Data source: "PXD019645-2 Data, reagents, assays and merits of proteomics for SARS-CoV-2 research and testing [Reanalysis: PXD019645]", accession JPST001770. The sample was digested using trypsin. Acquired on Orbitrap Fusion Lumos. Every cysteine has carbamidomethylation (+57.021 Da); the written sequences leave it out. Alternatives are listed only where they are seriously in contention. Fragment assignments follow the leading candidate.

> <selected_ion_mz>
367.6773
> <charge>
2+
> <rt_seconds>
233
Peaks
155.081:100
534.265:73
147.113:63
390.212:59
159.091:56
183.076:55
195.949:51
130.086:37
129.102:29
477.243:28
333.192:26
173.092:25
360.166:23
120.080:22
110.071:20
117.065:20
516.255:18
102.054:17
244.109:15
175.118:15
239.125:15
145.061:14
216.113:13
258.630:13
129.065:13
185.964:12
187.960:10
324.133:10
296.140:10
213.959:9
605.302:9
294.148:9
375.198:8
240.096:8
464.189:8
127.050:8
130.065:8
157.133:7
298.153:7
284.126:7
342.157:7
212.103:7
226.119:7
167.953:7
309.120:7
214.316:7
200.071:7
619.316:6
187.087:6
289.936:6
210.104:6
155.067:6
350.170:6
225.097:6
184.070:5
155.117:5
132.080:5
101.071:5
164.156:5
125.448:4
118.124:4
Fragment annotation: 147.11: y1 +K, 333.19: y2 +W, 390.21: y3 +G, 477.24: y4 +S, 239.13: y4^2, 534.27: y5 +G, 605.30: y6 +A, 129.10: y1-H2O, 130.09: y1-NH3, 516.26: y5-H2O, 258.63: y5-H2O^2, 294.15: y6-H2O^2, 183.08: b2-H2O, 240.10: b3-H2O, 102.05: a1, 173.09: a2, 101.07: int(AG-CO), 117.07: int(GS-CO), 127.05: int(GS-H2O), 129.07: int(AG), 145.06: int(GS), 216.11: int(GW-CO), 244.11: int(GW), 159.09: immonium W
Sequences that fit:
  EAGSGWK: secure
Modified residues: none
Chemical formula: C32H47N9O11
Theoretical neutral mass: 733.3395 Da
Mass error: +0.7 ppm
Intensity explained: 58%
Cleavages seen: 6 of 6
Observed mass: 733.340 Da